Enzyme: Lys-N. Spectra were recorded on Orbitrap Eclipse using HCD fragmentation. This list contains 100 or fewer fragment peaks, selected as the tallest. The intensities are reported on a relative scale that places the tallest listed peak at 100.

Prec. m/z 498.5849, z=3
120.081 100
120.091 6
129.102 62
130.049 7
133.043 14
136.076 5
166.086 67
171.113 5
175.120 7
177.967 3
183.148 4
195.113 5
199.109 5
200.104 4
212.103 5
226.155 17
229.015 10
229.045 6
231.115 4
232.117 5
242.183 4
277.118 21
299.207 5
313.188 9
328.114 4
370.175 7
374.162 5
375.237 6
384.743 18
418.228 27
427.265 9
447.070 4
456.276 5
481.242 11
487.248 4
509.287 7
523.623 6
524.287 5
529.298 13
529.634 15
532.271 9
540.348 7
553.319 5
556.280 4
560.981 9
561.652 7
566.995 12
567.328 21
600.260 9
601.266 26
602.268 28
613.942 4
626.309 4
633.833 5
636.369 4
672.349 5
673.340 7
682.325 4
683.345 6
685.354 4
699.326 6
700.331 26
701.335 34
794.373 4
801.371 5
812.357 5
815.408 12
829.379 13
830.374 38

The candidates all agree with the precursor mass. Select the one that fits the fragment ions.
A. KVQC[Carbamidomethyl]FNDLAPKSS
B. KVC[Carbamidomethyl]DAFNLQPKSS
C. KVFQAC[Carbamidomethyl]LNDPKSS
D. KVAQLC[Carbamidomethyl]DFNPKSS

Candidate D, KVAQLC[Carbamidomethyl]DFNPKSS. Looking at matched b and y ions, we get 1 for A, 1 for B, 3 for C and 7 for D.

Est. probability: 99%
Fragment matches: {"y4+": 418.228, "y5+": 532.271, "y7+": 794.373, "b3+": 299.207, "b4+": 427.265, "b5+": 540.348, "b7+": 815.408, "int AQL": 313.188, "F immonium": 120.081, "C(cam) immonium": 133.043}